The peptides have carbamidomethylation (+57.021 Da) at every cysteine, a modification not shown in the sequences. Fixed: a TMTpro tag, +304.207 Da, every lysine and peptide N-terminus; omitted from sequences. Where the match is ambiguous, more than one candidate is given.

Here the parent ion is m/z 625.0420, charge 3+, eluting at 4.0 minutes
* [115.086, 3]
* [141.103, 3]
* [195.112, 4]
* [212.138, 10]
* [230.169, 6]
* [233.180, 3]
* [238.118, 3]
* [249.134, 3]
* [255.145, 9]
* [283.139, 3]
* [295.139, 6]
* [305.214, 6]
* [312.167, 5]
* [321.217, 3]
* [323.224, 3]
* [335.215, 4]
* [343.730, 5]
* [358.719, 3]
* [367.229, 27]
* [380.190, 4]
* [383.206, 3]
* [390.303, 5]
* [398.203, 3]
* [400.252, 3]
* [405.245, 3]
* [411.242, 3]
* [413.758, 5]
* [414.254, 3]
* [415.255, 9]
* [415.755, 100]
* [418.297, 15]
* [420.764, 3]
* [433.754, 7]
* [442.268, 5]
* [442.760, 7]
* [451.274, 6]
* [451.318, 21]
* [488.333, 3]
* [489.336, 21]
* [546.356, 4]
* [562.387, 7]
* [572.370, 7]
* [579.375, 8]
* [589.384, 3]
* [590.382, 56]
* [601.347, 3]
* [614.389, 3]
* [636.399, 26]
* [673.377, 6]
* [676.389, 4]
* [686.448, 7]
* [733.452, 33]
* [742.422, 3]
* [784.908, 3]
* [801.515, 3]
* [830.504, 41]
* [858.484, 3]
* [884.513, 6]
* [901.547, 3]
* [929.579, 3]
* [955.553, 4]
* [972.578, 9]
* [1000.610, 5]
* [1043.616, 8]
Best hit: IATPR[+0.9840]GAAPPGQK (highly likely)
Modifications: citrullination on R5
Mass error: -1.9 ppm
Protein: Microtubule-associated protein tau (MAPT, P10636)
Taxon: Homo sapiens
Measured neutral mass: 1872.104 Da
Marked peaks:
195.112  int PP
255.145  int PR[+0.9840]
283.139  int PGQ
305.214  whole tag
312.167  int PR[+0.9840]G
358.719  y(4)-17^2+
367.229  y(4)^2+
380.190  int PPGQ
383.206  int PR[+0.9840]GA
390.303  a(1)
413.758  b(5)-18^2+
414.254  b(5)-17^2+
415.755  y(5)^2+
418.297  b(1)
442.268  b(6)-18^2+
442.760  b(6)-17^2+
451.274  b(6)^2+
451.318  y(1)
489.336  b(2)
562.387  a(3)
572.370  b(3)-18
579.375  y(2)
590.382  b(3)
636.399  y(3)
733.452  y(4)
830.504  y(5)
884.513  b(6)-17
901.547  b(6)
955.553  b(7)-17
972.578  b(7)
1043.616  b(8)

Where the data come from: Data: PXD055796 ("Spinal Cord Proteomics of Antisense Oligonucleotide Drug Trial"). The sample originates from Homo sapiens. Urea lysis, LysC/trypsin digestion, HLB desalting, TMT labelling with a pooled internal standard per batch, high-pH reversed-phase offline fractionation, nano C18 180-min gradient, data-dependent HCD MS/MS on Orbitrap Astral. Recorded for this sample: run type: fraction series; material: spinal cord tissue; extract: high-pH reversed-phase peptide fraction; fraction: 06. Proteolysis: trypsin. MS2 spectra: HCD, acquired on Orbitrap Astral.